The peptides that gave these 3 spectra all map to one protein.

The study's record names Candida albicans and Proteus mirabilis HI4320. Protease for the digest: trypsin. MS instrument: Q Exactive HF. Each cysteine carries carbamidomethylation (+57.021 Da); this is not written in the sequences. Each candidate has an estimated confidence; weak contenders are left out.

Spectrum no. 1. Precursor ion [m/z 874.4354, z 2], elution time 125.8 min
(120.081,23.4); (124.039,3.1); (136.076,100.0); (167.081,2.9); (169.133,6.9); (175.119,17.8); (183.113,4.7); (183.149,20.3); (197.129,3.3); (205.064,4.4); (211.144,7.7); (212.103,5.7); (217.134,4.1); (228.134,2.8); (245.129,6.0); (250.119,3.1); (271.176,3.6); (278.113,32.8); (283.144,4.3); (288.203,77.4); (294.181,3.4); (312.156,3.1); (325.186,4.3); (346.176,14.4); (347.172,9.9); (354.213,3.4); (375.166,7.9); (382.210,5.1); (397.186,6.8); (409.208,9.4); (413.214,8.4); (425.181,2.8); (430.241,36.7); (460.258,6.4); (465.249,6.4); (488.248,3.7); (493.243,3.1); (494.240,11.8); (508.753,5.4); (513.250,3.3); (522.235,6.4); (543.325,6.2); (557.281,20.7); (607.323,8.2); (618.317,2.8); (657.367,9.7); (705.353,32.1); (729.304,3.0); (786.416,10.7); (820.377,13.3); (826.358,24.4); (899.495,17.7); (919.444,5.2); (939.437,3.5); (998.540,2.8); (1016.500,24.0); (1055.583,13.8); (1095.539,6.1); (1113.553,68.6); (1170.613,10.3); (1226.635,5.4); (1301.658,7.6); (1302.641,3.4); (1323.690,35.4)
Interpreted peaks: 175.119 (y1 +R) | 288.203 (y2 +I) | 618.317 (y5 +SQD) | 705.353 (y6 +S) | 820.377 (y7 +D) | 919.444 (y8 +V) | 1016.500 (y9 +P) | 508.753 (y9^2) | 1113.553 (y10 +P) | 557.281 (y10^2) | 1226.635 (y11 +L) | 1323.690 (y12 +P) | 278.113 (b3 +GGY) | 425.181 (b4 +F) | 522.235 (b5 +P) | 271.176 (y2-NH3) | 1095.539 (y10-H2O) | 250.119 (a3) | 397.186 (a4) | 494.240 (a5) | 169.133 (int(PV-CO)) | 183.149 (int(PL-CO)) | 197.129 (int(PV)) | 211.144 (int(PL)) | 217.134 (int(FP-CO)) | 245.129 (int(FP)) | 294.181 (int(PPV)) | 312.156 (int(PVD)) | 409.208 (int(PPVD)) | 120.081 (immonium F) | 136.076 (immonium Y)
Top candidate: GGYFPLPPVDSSQDIR [confident]
Probably co-isolated: AGLGM[Oxidation]MDGVLENIPSAR, charge 2, m/z 873.93; its peaks: 430.241 (y4) | 543.325 (y5) | 657.367 (y6) | 899.495 (y8) | 1055.583 (y10) | 1170.613 (y11) | 1301.658 (y12)

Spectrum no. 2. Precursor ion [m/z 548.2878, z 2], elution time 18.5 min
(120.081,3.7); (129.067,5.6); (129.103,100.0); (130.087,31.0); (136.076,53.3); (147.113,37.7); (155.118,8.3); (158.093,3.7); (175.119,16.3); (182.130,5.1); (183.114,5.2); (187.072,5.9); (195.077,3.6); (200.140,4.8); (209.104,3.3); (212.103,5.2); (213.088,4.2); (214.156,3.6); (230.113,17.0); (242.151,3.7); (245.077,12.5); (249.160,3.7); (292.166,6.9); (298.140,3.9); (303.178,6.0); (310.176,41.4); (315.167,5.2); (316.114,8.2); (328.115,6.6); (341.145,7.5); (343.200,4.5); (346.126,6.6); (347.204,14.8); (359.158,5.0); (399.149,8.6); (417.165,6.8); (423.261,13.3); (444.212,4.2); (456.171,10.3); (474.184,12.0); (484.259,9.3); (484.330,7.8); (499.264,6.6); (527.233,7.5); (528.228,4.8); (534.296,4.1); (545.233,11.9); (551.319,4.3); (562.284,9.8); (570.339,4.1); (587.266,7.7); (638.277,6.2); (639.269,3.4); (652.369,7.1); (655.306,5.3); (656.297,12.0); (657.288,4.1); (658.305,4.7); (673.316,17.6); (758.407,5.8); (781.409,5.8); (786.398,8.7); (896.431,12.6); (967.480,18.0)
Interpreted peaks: 147.113 (y1 +K) | 310.176 (y2 +Y) | 423.261 (y3 +I) | 551.319 (y4 +Q) | 652.369 (y5 +T) | 781.409 (y6 +E) | 896.431 (y7 +D) | 967.480 (y8 +A) | 200.140 (b2 +KA) | 315.167 (b3 +D) | 444.212 (b4 +E) | 673.316 (b6 +TQ) | 786.398 (b7 +I) | 129.103 (y1-H2O) | 130.087 (y1-NH3) | 292.166 (y2-H2O) | 534.296 (y4-NH3) | 182.130 (b2-H2O) | 183.114 (b2-NH3) | 298.140 (b3-NH3) | 528.228 (b5-NH3) | 655.306 (b6-H2O) | 656.297 (b6-NH3) | 758.407 (a7) | 187.072 (int(AD)) | 212.103 (int(TQ-H2O)) | 214.156 (int(QI-CO)) | 230.113 (int(TQ)) | 242.151 (int(QI)) | 245.077 (int(DE)) | 316.114 (int(ADE)) | 328.115 (int(DET-H2O)) | 341.145 (int(ETQ-H2O)) | 343.200 (int(TQI)) | 346.126 (int(DET)) | 359.158 (int(ETQ)) | 417.165 (int(ADET)) | 474.184 (int(DETQ)) | 136.076 (immonium Y)
Top candidate: KADETQIYK [confident]

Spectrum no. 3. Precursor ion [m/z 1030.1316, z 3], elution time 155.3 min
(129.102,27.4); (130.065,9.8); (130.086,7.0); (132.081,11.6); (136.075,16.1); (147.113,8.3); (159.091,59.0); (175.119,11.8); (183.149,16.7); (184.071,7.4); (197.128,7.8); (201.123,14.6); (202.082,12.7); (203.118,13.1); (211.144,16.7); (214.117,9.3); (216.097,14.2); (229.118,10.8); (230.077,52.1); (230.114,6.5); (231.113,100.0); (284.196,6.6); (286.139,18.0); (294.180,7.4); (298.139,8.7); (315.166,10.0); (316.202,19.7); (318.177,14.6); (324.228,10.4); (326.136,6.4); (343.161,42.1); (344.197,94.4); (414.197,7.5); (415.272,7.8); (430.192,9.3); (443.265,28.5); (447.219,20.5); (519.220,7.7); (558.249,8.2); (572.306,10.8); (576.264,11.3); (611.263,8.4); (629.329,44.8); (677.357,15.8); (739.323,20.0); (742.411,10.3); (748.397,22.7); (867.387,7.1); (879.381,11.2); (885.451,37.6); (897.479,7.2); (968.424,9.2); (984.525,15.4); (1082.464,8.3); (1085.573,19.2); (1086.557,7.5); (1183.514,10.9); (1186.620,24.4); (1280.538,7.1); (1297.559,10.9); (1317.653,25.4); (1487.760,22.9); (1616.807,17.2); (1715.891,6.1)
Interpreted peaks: 147.113 (y1 +K) | 318.177 (y3 +GN) | 447.219 (y4 +E) | 576.264 (y5 +E) | 739.323 (y6 +Y) | 867.387 (y7 +Q) | 968.424 (y8 +T) | 1082.464 (y9 +N) | 1183.514 (y10 +T) | 1297.559 (y11 +N) | 230.077 (b2 +ND) | 343.161 (b3 +I) | 430.192 (b4 +S) | 558.249 (b6 +GA) | 879.381 (b9 +SYA) | 129.102 (y1-H2O) | 130.086 (y1-NH3) | 1280.538 (y11-NH3) | 326.136 (b3-NH3) | 202.082 (a2) | 315.166 (a3) | 216.097 (int(SGA)) | 414.197 (int(AIND)) | 136.075 (immonium Y) | 159.091 (immonium W)
Top candidate: NDISGASYAINDIEAAWNTNTQYEEGNK [confident]

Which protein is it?
Glutamine synthetase (glnA, B4EZI4, Proteus mirabilis).

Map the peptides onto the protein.
NDISGASYAINDIEAAWNTNTQYEEGNK (143-170), GGYFPLPPVDSSQDIR (178-193), KADETQIYK (232-240).

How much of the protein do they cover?
In residues: 53 of 469, or 11%.